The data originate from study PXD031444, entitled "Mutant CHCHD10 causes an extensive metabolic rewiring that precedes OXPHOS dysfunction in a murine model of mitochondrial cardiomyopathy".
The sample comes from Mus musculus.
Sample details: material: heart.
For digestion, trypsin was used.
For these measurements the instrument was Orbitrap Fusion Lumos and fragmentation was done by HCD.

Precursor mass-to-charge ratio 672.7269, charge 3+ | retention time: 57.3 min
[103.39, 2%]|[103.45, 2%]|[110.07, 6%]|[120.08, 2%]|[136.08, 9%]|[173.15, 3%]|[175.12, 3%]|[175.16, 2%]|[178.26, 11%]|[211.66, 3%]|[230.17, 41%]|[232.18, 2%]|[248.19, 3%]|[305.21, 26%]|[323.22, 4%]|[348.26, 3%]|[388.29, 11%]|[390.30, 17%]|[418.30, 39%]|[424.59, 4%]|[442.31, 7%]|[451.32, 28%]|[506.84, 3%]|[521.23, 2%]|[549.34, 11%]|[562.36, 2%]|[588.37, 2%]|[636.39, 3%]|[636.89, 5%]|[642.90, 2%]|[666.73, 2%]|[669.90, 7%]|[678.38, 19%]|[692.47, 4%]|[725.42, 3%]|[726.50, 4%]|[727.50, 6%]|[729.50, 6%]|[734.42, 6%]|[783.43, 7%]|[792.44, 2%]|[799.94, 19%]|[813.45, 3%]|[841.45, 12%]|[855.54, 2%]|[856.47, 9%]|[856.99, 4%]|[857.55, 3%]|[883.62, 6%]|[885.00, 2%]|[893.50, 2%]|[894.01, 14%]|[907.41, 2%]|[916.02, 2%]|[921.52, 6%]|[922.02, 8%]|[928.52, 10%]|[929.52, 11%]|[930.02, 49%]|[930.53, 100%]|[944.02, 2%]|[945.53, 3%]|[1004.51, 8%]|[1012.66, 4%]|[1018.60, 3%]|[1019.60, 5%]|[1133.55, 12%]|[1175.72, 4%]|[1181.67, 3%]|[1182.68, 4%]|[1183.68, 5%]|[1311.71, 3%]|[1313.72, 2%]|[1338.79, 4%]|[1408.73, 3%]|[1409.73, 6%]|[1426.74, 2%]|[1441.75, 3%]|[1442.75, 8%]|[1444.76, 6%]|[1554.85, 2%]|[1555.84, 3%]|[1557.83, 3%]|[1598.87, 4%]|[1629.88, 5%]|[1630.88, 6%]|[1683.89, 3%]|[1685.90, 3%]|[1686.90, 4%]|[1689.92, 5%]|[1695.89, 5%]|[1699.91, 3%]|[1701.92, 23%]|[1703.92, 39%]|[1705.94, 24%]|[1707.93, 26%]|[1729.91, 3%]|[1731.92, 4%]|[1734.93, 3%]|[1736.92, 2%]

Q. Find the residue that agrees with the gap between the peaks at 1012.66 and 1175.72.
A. The observed gap, 163.06, agrees with the residue mass of tyrosine (Y), 163.06.

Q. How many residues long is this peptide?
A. The peptide has 8 residues.

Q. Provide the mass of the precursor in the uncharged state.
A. The m/z less the proton mass (1.00728), all multiplied by 3, is 2015.159 Da.

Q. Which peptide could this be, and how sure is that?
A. (tmtpro)-IMEYYEK(tmtpro)K(tmtpro)
Estimated confidence: 99%
Alternative assignments: n/a

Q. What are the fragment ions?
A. y1 (451.32), y2 (883.62), y2(2+) (442.31), y3 (1012.66), y3(2+) (506.84), y4 (1175.72), y4(2+) (588.37), y5 (1338.79), y5(2+) (669.90), y6(2+) (734.42), y7 (1598.87), y7(2+) (799.94), b1 (418.30), b2 (549.34), b3 (678.38), b4 (841.45), b5 (1004.51), b6 (1133.55), b7(2+) (783.43), y6-H2O(2+) (725.42), a1 (390.30), a4 (813.45), prec-H2O(3+) (666.73), imm. Y (136.08), intact tag (305.21)

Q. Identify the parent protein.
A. V-type proton ATPase subunit E 1 (Atp6v1e1, P50518), residues 53 to 60.

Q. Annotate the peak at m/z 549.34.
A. m/z 549.34 represents b2, namely the first 2 residues (IM), charge 1+.

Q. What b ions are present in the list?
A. b1, b2, b3, b4, b5, b6 and b7.